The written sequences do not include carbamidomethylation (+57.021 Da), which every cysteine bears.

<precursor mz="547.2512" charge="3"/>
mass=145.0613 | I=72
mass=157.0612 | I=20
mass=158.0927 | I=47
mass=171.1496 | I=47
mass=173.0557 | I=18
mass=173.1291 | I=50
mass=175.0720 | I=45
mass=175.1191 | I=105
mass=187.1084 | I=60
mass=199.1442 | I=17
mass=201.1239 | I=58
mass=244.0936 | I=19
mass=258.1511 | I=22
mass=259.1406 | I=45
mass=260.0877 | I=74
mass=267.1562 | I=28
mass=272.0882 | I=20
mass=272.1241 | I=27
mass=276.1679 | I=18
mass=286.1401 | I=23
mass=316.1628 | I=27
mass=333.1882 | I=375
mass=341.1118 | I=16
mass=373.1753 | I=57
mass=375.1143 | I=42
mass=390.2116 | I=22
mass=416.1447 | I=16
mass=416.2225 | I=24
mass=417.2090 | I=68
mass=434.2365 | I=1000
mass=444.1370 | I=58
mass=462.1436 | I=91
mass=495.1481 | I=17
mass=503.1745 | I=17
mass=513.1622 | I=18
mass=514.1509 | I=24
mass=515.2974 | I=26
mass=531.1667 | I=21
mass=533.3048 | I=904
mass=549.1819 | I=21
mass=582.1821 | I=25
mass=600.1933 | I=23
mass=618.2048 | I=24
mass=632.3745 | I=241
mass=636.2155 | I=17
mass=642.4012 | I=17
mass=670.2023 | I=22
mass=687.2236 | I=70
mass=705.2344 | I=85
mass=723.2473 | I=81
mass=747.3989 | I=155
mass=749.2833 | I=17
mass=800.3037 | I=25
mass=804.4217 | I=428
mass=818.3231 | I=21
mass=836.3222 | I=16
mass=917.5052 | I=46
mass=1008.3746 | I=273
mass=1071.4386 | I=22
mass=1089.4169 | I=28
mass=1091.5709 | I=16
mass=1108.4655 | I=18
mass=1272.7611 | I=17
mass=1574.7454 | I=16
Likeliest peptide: SGDN(+0.98)SSSSLGDVVTGTR 99%
Modified residues: deamidation on N4; Chemical formula: C63H106N20O31; Explained intensity: 90%; Bond coverage: 15 of 16; Protein: Voltage-dependent L-type calcium channel subunit beta-1 (CACNB1, Q02641); Position in protein: 186-202; Residues the ladder does not order: S1-G2
Ions assigned: 434.2365 -> y4+, 533.3048 -> y5+, 804.4217 -> y8+, 333.1882 -> y3+, 1008.3746 -> b11+, 632.3745 -> y6+, 747.3989 -> y7+, 175.1191 -> y1+, 462.1436 -> b5+, 705.2344 -> b8-H2O+, 723.2473 -> b8+, 260.0877 -> b3+, 145.0613 -> b2+, 417.2090 -> y4-NH3+, 201.1239 -> int(SL), 444.1370 -> b5-H2O+, 373.1753 -> int(SLGD), 173.1291 -> int(SL-CO), 158.0927 -> y1-NH3+, 171.1496 -> int(VV-CO), 917.5052 -> y9+, 259.1406 -> y2-NH3+, 175.0720 -> int(SS), 375.1143 -> b4+, 267.1562 -> y5++, 316.1628 -> y3-NH3+, 272.1241 -> int(GDV), 515.2974 -> y5-H2O+, 416.2225 -> y4-H2O+, 618.2048 -> b7-H2O+, 286.1401 -> int(LGD), 531.1667 -> b6-H2O+, 549.1819 -> b6+, 818.3231 -> b9-H2O+, 157.0612 -> int(SS-H2O), 173.0557 -> int(GD), 276.1679 -> y2+, 636.2155 -> b7+, 199.1442 -> int(VV), 836.3222 -> b9+, 1091.5709 -> y11+

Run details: The sample analysed here came from Homo sapiens. For digestion, trypsin was used. Fragmentation mode: HCD.